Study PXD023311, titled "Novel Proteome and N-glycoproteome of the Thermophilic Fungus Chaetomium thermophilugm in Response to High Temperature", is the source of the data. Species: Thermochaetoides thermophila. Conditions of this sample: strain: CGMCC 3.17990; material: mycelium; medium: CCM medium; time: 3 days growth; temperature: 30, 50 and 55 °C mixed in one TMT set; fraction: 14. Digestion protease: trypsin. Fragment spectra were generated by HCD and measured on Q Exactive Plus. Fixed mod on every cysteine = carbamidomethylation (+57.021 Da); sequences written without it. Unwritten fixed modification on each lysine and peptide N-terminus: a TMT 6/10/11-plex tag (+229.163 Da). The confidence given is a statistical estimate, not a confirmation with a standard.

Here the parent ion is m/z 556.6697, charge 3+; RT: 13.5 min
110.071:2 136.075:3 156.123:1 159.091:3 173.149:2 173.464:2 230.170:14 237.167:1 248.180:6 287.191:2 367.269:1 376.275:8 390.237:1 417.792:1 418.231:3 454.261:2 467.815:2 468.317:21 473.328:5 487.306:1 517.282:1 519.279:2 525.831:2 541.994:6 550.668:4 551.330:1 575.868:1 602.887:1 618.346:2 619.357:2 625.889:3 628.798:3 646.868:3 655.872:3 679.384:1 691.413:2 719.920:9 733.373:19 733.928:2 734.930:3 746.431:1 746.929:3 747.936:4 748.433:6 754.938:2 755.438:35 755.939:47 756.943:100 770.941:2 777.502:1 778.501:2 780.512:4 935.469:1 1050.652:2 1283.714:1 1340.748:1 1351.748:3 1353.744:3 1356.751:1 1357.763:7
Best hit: GMTVDTTKK 99%
Calculated monoisotopic mass: 1666.9896 Da | Mass error: -1.4 ppm | Intensity explained: 24% | Backbone bonds with an ion: 8 of 8 | Taxon: Chaetomium thermophilum | Residues the ladder does not order: none
Peak identities:
mz,ion
468.317,y(4)²⁺
733.373,b(5)
230.170,cleaved tag
376.275,y(1)
550.668,prec-H2O³⁺
625.889,y(7)²⁺
646.868,b(8)²⁺
418.231,b(2)
519.279,b(3)
618.346,b(4)
525.831,y(5)²⁺
287.191,b(1)
1050.652,y(5)
691.413,y(8)²⁺
417.792,y(3)²⁺
367.269,y(2)²⁺
935.469,b(7)
390.237,a(2)